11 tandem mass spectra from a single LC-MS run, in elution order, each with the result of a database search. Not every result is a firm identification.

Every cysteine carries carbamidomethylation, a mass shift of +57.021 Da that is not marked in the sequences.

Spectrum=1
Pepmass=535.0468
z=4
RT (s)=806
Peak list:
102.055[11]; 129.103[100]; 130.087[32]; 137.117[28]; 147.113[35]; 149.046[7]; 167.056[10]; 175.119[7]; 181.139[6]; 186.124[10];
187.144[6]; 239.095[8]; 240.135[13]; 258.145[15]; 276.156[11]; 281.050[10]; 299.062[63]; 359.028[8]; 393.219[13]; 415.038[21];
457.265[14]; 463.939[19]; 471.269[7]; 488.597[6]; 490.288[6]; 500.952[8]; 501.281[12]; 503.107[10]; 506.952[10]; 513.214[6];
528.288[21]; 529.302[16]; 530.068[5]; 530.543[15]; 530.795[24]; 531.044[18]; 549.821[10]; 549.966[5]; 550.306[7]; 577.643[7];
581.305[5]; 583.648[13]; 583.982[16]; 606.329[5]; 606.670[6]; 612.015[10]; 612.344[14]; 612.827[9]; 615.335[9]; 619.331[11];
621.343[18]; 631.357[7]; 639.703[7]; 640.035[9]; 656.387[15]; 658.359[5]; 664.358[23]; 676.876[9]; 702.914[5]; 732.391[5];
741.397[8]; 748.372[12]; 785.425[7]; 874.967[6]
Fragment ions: 147.113: y(1) +K, 276.156: y(2) +E, 490.288: y(4) +TI, 619.331: y(5) +E, 748.372: y(6) +E, 612.827: y(10)^2+, 676.876: y(11)^2+ +K, 741.397: y(12)^2+ +E, 471.269: b(4), 528.288: b(5) +G, 656.387: b(6) +K, 785.425: b(7) +E, 393.219: b(7)^2+, 457.265: b(8)^2+ +K, 549.821: b(10)^2+ +GK, 631.357: b(11)^2+ +Y, 463.939: b(12)^3+ +K, 506.952: b(13)^3+ +E, 549.966: b(14)^3+ +E, 874.967: b(15)^2+ +T, 583.648: b(15)^3+, 621.343: b(16)^3+ +I, 664.358: b(17)^3+ +E, 129.103: y(1)-H2O, 130.087: y(1)-NH3, 258.145: y(2)-H2O, 732.391: y(12)-H2O^2+, 530.543: precursor-H2O^4+, 530.795: precursor-NH3^4+, 186.124: int GK, 102.055: immonium E, 531.044: precursor-NH3^4+ 13C, 550.306: b(14)^3+ 13C, 583.982: b(15)^3+ 13C
Proposed peptide: SRQVGKEKGKYKEETIEK (high, 99%)
Elemental formula: C92H157N27O31
Intensity explained: 62%
Bond coverage: 13 of 17
Source protein: Large ribosomal subunit protein uL24 (RPL26, P61254)
Protein's organism: Homo sapiens

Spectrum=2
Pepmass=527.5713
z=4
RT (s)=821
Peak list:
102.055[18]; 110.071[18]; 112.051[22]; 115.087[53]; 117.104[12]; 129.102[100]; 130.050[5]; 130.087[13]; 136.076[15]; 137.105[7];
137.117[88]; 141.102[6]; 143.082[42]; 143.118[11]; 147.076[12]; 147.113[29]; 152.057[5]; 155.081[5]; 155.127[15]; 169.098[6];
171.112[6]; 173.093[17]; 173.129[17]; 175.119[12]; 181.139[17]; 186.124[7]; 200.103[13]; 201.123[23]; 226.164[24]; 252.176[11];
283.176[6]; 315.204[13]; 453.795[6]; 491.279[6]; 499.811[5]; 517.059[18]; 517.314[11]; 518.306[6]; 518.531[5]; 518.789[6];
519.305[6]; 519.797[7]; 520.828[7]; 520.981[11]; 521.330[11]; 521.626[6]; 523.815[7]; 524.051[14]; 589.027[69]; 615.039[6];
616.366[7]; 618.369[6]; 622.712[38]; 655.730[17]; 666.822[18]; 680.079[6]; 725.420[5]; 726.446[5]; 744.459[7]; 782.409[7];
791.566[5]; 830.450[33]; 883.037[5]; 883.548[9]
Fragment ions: 147.113: y(1) +K, 315.204: y(3) +PA, 616.366: y(6) +TVT, 744.459: y(7) +K, 520.828: y(10)^2+ +PAK, 883.037: y(18)^2+, 589.027: y(18)^3+, 622.712: y(19)^3+ +T, 655.730: y(20)^3+ +V, 143.082: b(2) +AA, 129.102: y(1)-H2O, 130.087: y(1)-NH3, 201.123: y(2)-NH3, 726.446: y(7)-H2O, 115.087: a(2), 283.176: int PGK
Proposed peptide: AAVTPGKKAAATPAKKTVTPAK (fairly high, 90%)
Elemental formula: C94H167N27O27
Intensity explained: 42%
Bond coverage: 8 of 21
Source protein: Nucleolin (NCL, P19338)
Protein's organism: Homo sapiens

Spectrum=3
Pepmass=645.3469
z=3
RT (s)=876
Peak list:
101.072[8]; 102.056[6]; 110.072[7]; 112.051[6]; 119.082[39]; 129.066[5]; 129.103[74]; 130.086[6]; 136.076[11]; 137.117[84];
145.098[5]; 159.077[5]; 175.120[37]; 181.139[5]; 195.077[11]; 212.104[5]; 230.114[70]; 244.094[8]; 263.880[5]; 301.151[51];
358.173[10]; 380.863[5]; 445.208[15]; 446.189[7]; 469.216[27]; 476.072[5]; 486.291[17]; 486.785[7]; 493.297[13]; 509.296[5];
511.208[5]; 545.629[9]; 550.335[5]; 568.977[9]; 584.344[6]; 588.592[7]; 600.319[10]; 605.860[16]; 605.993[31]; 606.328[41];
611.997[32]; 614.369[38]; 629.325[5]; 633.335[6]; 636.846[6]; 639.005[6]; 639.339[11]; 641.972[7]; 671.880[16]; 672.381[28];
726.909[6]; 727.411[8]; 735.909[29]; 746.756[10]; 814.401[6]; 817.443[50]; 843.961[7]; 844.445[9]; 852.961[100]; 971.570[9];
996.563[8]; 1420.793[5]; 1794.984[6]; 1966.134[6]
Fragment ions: 175.120: y(1) +R, 971.570: y(9), 486.291: y(9)^2+, 550.335: y(10)^2+ +K, 614.369: y(11)^2+ +Q, 671.880: y(12)^2+ +D, 735.909: y(13)^2+ +Q, 817.443: y(14)^2+ +Y, 852.961: y(15)^2+ +A, 568.977: y(15)^3+, 230.114: b(2) +TQ, 301.151: b(3) +A, 605.860: y(11)-NH3^2+, 726.909: y(13)-H2O^2+, 843.961: y(15)-H2O^2+, 844.445: y(15)-NH3^2+, 212.104: b(2)-H2O, 639.339: precursor-H2O^3+, 159.077: int GT, 244.094: int QD, 101.072: immonium Q, 136.076: immonium Y, 727.411: y(13)-H2O^2+ 13C
Proposed peptide: TQAYQDQKPGTSGLRKR (high, 99%)
Elemental formula: C81H136N28O27
Intensity explained: 47%
Bond coverage: 8 of 16
Source protein: Phosphoglucomutase-1 (PGM1, P36871)
Protein's organism: Homo sapiens

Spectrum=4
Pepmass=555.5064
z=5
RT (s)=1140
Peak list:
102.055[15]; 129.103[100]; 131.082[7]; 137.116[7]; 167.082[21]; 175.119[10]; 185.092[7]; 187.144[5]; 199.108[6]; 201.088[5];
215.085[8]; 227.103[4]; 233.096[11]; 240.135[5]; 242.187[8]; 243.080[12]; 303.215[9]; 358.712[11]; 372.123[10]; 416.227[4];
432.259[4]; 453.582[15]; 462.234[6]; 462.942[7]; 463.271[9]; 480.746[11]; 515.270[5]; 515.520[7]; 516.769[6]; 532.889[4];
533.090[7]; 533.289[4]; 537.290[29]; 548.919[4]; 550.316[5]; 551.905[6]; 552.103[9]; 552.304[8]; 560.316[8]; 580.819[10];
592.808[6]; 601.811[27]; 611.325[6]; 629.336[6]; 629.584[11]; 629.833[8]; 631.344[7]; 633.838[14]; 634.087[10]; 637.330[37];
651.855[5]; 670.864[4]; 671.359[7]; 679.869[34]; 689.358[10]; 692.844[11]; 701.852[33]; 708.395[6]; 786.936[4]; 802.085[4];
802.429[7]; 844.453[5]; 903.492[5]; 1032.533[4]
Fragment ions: 175.119: y(1) +R, 303.215: y(2) +K, 432.259: y(3) +E, 560.316: y(4) +Q, 689.358: y(5) +E, 903.492: y(7) +TI, 1032.533: y(8) +E, 516.769: y(8)^2+, 580.819: y(9)^2+ +K, 631.344: y(10)^2+ +T, 679.869: y(11)^2+ +P, 453.582: y(11)^3+, 786.936: y(13)^2+ +TL, 844.453: y(14)^2+ +N(deam), 802.085: y(20)^3+, 532.889: y(22)^5+ +KK, 242.187: b(2) +LK, 651.855: b(11)^2+, 708.395: b(12)^2+ +L, 670.864: y(11)-H2O^2+, 592.808: b(10)-NH3^2+, 551.905: precursor-H2O^5+, 552.103: precursor-NH3^5+, 102.055: immonium E, 533.090: y(22)^5+ 13C, 533.289: y(22)^5+ 13C2, 552.304: precursor-NH3^5+ 13C
Proposed peptide: LKKTETQEKN(deam)TLPTKETIEQEKR (fairly high, 90%); alternatively LKKTETQ(deam)EKNTLPTKETIEQEKR (very low, 5%)
The peaks do not settle the modification site.
Elemental formula: C118H205N33O43
Intensity explained: 31%
Bond coverage: 16 of 22
Source protein: Thymosin beta-10 (TMSB10, P63313)
Protein's organism: Homo sapiens

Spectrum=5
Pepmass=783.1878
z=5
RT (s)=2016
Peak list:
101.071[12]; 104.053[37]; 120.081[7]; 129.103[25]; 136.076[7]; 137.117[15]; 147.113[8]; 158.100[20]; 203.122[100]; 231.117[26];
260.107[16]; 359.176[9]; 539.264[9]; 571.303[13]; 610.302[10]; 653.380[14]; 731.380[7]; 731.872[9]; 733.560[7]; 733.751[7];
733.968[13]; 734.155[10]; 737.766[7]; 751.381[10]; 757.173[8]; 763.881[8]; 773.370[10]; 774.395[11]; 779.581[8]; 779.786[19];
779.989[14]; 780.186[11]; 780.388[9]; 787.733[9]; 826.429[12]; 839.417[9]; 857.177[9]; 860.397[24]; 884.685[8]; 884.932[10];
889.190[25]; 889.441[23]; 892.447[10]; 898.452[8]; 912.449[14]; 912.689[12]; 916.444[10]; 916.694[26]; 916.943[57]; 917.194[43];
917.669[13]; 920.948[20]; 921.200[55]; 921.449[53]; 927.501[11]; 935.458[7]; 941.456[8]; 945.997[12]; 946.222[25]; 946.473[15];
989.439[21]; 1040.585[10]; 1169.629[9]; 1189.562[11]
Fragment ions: 147.113: y(1) +K, 539.264: y(4) +FNM, 610.302: y(5) +A, 773.370: y(6) +Y, 860.397: y(7) +S, 989.439: y(8) +E, 1189.562: y(10) +SL, 935.458: y(24)^3+, 231.117: b(2) +MV, 359.176: b(3) +Q, 129.103: y(1)-H2O, 203.122: a(2), 779.581: precursor-NH3^5+, 101.071: immonium Q, 104.053: immonium M, 120.081: immonium F, 136.076: immonium Y, 779.786: precursor-NH3^5+ 13C, 779.989: precursor-NH3^5+ 13C2, 780.186: precursor-NH3^5+ 13C3
Proposed peptide: MVQEAEKYKAEDEKQRDKVSSKNSLESYAFNMK via the M+1 peak (fairly high, 90%)
Elemental formula: C167H268N46O58S2
Intensity explained: 35%
Bond coverage: 10 of 32
Source protein: Heat shock cognate 71 kDa protein (HSPA8, P11142)
Protein's organism: Homo sapiens

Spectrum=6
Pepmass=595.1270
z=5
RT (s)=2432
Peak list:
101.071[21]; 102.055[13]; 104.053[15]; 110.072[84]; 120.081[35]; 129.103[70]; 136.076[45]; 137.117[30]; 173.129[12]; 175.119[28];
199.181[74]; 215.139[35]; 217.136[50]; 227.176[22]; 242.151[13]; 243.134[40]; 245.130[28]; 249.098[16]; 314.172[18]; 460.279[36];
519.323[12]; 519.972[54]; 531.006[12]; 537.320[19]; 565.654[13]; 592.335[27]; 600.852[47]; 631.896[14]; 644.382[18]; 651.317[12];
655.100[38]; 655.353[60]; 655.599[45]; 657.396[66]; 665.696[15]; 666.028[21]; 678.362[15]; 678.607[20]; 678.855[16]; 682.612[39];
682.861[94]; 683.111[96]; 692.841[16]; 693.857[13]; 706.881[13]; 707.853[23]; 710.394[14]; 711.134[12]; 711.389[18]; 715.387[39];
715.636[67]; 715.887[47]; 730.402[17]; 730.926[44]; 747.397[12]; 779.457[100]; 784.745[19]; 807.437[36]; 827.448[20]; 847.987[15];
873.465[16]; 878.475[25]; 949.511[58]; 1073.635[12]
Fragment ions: 175.119: y(1) +R, 519.323: y(8)^2+, 600.852: y(9)^2+ +Y, 657.396: y(10)^2+ +I, 730.926: y(11)^2+ +F, 779.457: y(12)^2+ +P, 519.972: y(12)^3+, 847.987: y(13)^2+ +H, 565.654: y(13)^3+, 665.696: y(16)^3+ +NAD, 784.745: y(19)^3+ +DEL, 827.448: y(20)^3+ +K, 227.176: b(2) +IL, 707.853: b(12)^2+, 592.335: y(9)-NH3^2+, 199.181: a(2), 101.071: immonium Q, 102.055: immonium E, 110.072: immonium H, 120.081: immonium F, 136.076: immonium Y, 666.028: y(16)^3+ 13C
Proposed peptide: ILQHKDELNADHPFIYIIRHNKTR (high, 99%)
Elemental formula: C134H211N41O36
Intensity explained: 38%
Bond coverage: 11 of 23
Source protein: Serpin B5 (SERPINB5, P36952)
Protein's organism: Homo sapiens

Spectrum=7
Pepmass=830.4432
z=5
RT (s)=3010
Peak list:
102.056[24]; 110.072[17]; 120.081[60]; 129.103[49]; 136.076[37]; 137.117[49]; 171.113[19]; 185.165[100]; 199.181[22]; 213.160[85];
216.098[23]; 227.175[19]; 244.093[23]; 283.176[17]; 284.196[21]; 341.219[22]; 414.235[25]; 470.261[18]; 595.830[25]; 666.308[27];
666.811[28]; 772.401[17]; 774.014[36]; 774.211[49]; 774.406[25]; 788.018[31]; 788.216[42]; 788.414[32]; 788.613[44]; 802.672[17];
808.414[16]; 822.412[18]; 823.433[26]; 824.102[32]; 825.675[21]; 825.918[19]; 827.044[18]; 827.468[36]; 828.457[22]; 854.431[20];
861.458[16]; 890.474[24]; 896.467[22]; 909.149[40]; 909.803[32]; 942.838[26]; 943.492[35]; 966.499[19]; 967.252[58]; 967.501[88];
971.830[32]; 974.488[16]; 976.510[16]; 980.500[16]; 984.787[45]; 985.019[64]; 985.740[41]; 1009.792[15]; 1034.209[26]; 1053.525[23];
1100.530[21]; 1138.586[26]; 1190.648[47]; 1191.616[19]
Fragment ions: 823.433: y(20)^3+, 909.149: y(23)^3+ +GSI, 942.838: y(24)^3+ +T, 971.830: y(25)^3+ +S, 1100.530: y(29)^3+, 788.018: y(36)^5+, 213.160: b(2) +IV, 284.196: b(3) +A, 185.165: a(2), 827.044: precursor-NH3^5+, 283.176: int PGK, 102.056: immonium E, 120.081: immonium F, 136.076: immonium Y, 788.216: y(36)^5+ 13C, 788.414: y(36)^5+ 13C2, 788.613: y(36)^5+ 13C3
Proposed peptide: IVAPGKGILAADESTGSIAKRLQSIGTENTEENRRFYR (low, 60%)

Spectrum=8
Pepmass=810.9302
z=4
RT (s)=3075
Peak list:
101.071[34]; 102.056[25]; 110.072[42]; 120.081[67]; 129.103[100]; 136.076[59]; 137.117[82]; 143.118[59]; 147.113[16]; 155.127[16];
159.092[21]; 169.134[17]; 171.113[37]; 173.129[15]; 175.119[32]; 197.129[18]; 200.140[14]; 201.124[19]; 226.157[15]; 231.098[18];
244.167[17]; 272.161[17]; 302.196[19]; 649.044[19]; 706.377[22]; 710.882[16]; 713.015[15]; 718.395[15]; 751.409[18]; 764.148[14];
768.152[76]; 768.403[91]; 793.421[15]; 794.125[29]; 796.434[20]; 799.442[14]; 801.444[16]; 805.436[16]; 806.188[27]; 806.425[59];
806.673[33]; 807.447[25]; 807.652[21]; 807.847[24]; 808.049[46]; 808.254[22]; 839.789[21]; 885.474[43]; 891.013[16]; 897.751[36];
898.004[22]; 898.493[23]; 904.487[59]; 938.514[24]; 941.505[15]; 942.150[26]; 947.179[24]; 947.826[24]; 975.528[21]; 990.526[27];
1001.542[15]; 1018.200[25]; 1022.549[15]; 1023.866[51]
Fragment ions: 175.119: y(1) +R, 649.044: y(17)^3+, 839.789: y(22)^3+, 885.474: y(23)^3+ +H, 904.487: y(24)^3+ +G, 947.179: y(25)^3+ +Q, 1023.866: y(27)^3+ +TE, 768.152: y(27)^4+, 171.113: b(2) +AV, 272.161: b(3) +T, 143.118: a(2), 244.167: a(3), 806.188: precursor-H2O^4+, 806.425: precursor-NH3^4+, 101.071: immonium Q, 102.056: immonium E, 110.072: immonium H, 136.076: immonium Y, 768.403: y(27)^4+ 13C, 806.673: precursor-NH3^4+ 13C
Proposed peptide: AVTEQGHELSNEERNLLSVAYKNVVGARR via the M+1 peak (fairly high, 90%)
Elemental formula: C137H227N45O46
Intensity explained: 43%
Bond coverage: 8 of 28
Source protein: 14-3-3 protein beta/alpha (YWHAB, P31946)
Protein's organism: Homo sapiens

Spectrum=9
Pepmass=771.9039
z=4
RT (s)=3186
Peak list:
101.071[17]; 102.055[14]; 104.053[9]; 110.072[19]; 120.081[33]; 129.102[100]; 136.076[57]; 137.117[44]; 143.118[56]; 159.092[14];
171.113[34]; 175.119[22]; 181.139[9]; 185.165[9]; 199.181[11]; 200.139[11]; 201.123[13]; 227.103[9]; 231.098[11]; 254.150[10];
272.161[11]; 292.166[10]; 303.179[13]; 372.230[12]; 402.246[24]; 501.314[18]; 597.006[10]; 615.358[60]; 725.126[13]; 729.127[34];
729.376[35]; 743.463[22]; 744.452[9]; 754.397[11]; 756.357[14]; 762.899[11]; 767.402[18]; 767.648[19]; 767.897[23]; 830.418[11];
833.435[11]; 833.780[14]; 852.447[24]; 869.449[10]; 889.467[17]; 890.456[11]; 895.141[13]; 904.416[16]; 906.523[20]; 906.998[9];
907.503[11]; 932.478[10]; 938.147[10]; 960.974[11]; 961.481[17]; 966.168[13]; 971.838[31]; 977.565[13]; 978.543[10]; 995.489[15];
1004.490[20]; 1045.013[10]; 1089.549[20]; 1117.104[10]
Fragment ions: 175.119: y(1) +R, 303.179: y(3) +GA, 402.246: y(4) +V, 501.314: y(5) +V, 615.358: y(6) +N, 743.463: y(7) +K, 372.230: y(7)^2+, 906.523: y(8) +Y, 977.565: y(9) +A, 597.006: y(16)^3+, 833.435: y(22)^3+, 852.447: y(23)^3+ +G, 895.141: y(24)^3+ +Q, 938.147: y(25)^3+ +E, 971.838: y(26)^3+ +T, 729.127: y(26)^4+, 171.113: b(2) +AV, 272.161: b(3) +T, 904.416: b(16)^2+, 960.974: b(17)^2+ +L, 1004.490: b(18)^2+ +S, 1089.549: b(20)^2+ +VA, 254.150: b(3)-H2O, 995.489: b(18)-H2O^2+, 1045.013: b(19)-H2O^2+, 143.118: a(2), 767.402: precursor-NH3^4+, 201.123: int VT, 231.098: int TE, 292.166: int YK, 101.071: immonium Q, 102.055: immonium E, 110.072: immonium H, 136.076: immonium Y, 729.376: y(26)^4+ 13C, 767.648: precursor-NH3^4+ 13C, 767.897: precursor-NH3^4+ 13C2, 961.481: b(17)^2+ 13C
Proposed peptide: AVTEQGHELSNEERNLLSVAYKNVVGAR via the M+1 peak (fairly high, 90%)
Elemental formula: C131H215N41O45
Intensity explained: 65%
Bond coverage: 17 of 27
Source protein: 14-3-3 protein beta/alpha (YWHAB, P31946)
Protein's organism: Homo sapiens

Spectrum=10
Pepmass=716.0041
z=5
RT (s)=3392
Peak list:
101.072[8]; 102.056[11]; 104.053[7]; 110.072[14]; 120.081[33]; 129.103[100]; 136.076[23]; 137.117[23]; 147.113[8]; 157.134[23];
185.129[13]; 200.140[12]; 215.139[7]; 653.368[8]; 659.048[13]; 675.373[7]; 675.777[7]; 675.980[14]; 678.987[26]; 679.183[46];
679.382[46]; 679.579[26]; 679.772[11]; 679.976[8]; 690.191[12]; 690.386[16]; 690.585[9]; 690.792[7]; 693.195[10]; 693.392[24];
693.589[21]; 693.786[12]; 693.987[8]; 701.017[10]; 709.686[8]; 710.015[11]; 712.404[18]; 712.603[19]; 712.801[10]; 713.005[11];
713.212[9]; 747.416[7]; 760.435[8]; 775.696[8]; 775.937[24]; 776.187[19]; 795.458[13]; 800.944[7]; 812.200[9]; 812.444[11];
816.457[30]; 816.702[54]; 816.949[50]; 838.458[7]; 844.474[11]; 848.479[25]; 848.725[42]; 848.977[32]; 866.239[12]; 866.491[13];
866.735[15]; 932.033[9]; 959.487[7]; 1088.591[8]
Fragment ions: 147.113: y(1) +K, 760.435: y(13)^2+, 932.033: y(17)^2+, 1088.591: y(28)^3+, 679.183: y(29)^5+ +K, 693.392: y(30)^5+ +A, 185.129: b(2) +LA, 800.944: b(13)^2+, 129.103: y(1)-H2O, 200.140: y(2)-H2O, 848.479: b(14)-H2O^2+, 848.977: b(14)-NH3^2+, 157.134: a(2), 712.404: precursor-H2O^5+, 712.603: precursor-NH3^5+, 101.072: immonium Q, 102.056: immonium E, 120.081: immonium F, 136.076: immonium Y, 679.382: y(29)^5+ 13C, 679.579: y(29)^5+ 13C2, 693.589: y(30)^5+ 13C, 693.786: y(30)^5+ 13C2, 693.987: y(30)^5+ 13C3, 712.801: precursor-NH3^5+ 13C, 713.005: precursor-NH3^5+ 13C2, 713.212: precursor-NH3^5+ 13C3
Proposed peptide: LAKYNQLLRIEEELGSKAKFAGRNFRN(deam)PLAK (very low, 30%); alternatively LAKYNQLLRIEEELGSKAKFAGRN(deam)FRNPLAK (very low, 20%)
The peaks do not settle the modification site.

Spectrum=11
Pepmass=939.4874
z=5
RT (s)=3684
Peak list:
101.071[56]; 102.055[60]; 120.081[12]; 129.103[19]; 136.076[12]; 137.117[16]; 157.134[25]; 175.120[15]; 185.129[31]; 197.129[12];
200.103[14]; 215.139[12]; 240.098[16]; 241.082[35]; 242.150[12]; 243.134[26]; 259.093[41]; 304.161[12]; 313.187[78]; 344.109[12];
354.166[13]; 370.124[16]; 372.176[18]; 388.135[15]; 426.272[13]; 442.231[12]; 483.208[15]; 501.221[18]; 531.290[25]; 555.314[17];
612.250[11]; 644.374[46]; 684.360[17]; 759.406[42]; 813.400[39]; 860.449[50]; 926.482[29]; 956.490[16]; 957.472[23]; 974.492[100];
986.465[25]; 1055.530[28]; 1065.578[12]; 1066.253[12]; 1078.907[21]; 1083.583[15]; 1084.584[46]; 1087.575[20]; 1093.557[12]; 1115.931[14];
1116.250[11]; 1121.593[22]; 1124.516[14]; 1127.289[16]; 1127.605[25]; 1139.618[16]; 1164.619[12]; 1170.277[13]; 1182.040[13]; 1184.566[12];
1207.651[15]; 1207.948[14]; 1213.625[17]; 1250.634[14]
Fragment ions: 175.120: y(1) +R, 304.161: y(2) +E, 531.290: y(4) +NL, 644.374: y(5) +L, 759.406: y(6) +D, 860.449: y(7) +T, 974.492: y(8) +N, 1087.575: y(9) +I, 1065.578: y(27)^3+, 1084.584: y(28)^3+ +G, 1170.277: y(30)^3+ +EQ, 185.129: b(2) +IA, 313.187: b(3) +Q, 426.272: b(4) +L, 555.314: b(5) +E, 684.360: b(6) +E, 813.400: b(7) +E, 926.482: b(8) +L, 1055.530: b(9) +E, 1184.566: b(10) +E, 1121.593: b(29)^3+, 956.490: y(8)-H2O, 957.472: y(8)-NH3, 157.134: a(2), 200.103: int AQ, 215.139: int LE-CO, 241.082: int EE-H2O, 242.150: int QL, 243.134: int LE, 259.093: int EE, 354.166: int LEE-H2O, 370.124: int EEE-H2O, 372.176: int LEE, 388.135: int EEE, 442.231: int AQLE, 501.221: int LEEE, 101.071: immonium Q, 102.055: immonium E
Proposed peptide: IAQLEEELEEEQGNTELINDRLKKANLQIDQINTDLNLER via the M+1 peak (fairly high, 85%)
Elemental formula: C198H331N57O74
Intensity explained: 73%
Bond coverage: 20 of 39
Source protein: Myosin-9 (MYH9, P35579)
Protein's organism: Homo sapiens

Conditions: organism=Homo sapiens. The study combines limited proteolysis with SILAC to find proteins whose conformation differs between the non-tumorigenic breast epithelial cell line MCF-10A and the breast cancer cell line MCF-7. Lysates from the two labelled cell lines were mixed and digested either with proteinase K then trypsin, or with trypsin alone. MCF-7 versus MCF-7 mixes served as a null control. Recorded for this sample: material: cell lysate; method: SILAC, Q Exactive; silac pair: MCF-10A vs MCF-7. Proteins were proteolysed with trypsin. Fragmentation | HCD.